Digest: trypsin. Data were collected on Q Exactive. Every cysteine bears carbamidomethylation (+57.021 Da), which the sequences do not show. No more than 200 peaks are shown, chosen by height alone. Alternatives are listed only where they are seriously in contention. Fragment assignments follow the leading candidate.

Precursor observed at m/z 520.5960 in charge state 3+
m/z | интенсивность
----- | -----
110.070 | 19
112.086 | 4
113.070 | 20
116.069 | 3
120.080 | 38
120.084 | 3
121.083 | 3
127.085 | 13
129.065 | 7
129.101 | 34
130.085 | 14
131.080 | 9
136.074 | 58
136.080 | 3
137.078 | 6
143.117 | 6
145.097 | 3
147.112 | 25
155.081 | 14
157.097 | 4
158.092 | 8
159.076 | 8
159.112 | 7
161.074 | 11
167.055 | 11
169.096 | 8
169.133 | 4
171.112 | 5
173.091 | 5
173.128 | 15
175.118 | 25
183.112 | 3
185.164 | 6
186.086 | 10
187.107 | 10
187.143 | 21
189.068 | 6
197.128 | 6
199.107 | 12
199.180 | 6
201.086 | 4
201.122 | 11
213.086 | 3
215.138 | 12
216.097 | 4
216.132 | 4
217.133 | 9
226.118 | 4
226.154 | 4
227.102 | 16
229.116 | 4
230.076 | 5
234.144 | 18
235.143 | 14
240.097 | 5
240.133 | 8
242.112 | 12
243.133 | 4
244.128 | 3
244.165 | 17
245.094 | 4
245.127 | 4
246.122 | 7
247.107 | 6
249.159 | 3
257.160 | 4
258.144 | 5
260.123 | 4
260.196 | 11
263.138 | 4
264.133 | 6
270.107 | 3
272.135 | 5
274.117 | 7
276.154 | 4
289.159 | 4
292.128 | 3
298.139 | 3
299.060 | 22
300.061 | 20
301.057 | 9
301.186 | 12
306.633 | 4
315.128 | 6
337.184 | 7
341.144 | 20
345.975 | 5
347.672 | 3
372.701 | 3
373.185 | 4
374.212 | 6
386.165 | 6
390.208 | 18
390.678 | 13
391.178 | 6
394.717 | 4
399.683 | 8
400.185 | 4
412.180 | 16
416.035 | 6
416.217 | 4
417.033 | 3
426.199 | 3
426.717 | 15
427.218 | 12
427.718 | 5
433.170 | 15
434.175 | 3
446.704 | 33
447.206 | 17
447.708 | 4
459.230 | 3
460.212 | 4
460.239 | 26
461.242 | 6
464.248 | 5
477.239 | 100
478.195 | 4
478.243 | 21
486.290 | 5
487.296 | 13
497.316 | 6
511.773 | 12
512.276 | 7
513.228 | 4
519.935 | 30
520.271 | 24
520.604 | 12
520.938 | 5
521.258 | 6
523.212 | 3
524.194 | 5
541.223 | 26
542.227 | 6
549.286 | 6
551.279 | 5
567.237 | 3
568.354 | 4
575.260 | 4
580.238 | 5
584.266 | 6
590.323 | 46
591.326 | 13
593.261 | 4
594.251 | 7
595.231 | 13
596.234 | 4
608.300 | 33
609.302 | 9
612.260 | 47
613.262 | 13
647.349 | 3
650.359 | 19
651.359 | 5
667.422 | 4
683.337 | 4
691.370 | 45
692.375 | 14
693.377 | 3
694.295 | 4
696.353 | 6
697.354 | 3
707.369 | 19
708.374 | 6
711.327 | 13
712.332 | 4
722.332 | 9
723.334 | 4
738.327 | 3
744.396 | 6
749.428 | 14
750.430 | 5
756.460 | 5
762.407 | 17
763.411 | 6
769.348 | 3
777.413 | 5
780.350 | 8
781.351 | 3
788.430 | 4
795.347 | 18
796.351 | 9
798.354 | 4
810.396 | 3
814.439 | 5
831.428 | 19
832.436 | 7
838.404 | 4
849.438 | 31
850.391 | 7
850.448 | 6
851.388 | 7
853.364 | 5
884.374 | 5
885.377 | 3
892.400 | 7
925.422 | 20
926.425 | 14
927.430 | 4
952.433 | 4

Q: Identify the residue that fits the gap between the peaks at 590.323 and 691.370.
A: Gap 101.047: threonine (T), residue mass 101.048.

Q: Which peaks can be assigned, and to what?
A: y4 at 477.239 | b6 at 612.260 | y5 at 590.323 | y6 at 691.370 | y8 at 849.438 | b5 at 541.223 | y1 at 175.118 | y4 isotope at 478.243 | b3 at 341.144 | y8-H2O at 831.428 | y3 at 390.208 | y7 at 762.407 | b2 at 227.102 | b4 at 412.180 | y6 isotope at 692.375 | b6 isotope at 613.262 | y5 isotope at 591.326 | b6-NH3 at 595.231 | b7 at 711.327 | internal SAT-H2O at 242.112 | a2 at 199.107 | b8-H2O at 780.350 | y1-NH3 at 158.092 | internal AVS-H2O at 240.133 | b9-H2O at 851.388 | b6-H2O at 594.251 | y8-H2O isotope at 832.436 | y6-H2O++ at 337.184 | internal NAEA at 386.165 | internal ENA at 315.128 | y7 isotope at 763.411 | b5 isotope at 542.227 | y8 isotope at 850.448 | y7-H2O at 744.396 | a6 at 584.266 | internal AVS at 258.144 | y2-NH3 at 272.135 | b5-NH3 at 524.194 | y8-H2O++ at 416.217 | internal SAT at 260.123 | a7 at 683.337 | y3-NH3 at 373.185 | b7-NH3 at 694.295 | b8 at 798.354 | a5 at 513.228 | R-NH3 immonium at 112.086 | y2 at 289.159 | b7 isotope at 712.332 | y4-NH3 at 460.212 | b10-H2O at 952.433 | b6-NH3 isotope at 596.234 | y4-H2O at 459.230 | b5-H2O at 523.212 | y7-H2O++ at 372.701 | b8-H2O isotope at 781.351 | y6 2nd isotope at 693.377

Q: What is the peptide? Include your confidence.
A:
1. PENAEAVSATLSTNR - 99%